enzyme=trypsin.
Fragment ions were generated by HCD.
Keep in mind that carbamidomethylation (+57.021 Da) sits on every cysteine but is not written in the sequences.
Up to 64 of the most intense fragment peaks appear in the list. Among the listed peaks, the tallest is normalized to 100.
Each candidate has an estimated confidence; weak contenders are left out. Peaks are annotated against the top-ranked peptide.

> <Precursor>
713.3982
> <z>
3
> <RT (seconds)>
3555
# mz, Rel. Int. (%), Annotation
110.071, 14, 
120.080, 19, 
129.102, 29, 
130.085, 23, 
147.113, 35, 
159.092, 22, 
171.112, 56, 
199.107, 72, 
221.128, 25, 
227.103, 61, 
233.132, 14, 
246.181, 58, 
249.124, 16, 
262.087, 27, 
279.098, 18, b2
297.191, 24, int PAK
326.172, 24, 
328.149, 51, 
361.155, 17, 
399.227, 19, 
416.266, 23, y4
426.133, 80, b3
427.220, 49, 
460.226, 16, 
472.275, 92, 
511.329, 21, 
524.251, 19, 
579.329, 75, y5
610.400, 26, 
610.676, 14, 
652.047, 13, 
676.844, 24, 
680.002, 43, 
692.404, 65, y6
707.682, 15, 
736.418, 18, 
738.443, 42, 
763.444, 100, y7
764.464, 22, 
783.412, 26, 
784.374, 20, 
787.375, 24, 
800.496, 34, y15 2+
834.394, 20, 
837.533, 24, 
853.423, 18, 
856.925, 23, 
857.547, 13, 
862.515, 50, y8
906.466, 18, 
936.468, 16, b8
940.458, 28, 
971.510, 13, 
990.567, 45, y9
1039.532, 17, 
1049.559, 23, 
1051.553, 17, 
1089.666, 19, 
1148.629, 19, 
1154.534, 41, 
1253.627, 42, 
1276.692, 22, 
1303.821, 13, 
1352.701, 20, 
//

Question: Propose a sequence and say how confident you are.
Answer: DYM(ox)IPAKTLVQVAIYALGR
ID confidence: 99%
Next best: n/a

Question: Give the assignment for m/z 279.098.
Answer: m/z 279.098 represents b2, namely the first 2 residues (DY), charge 1+.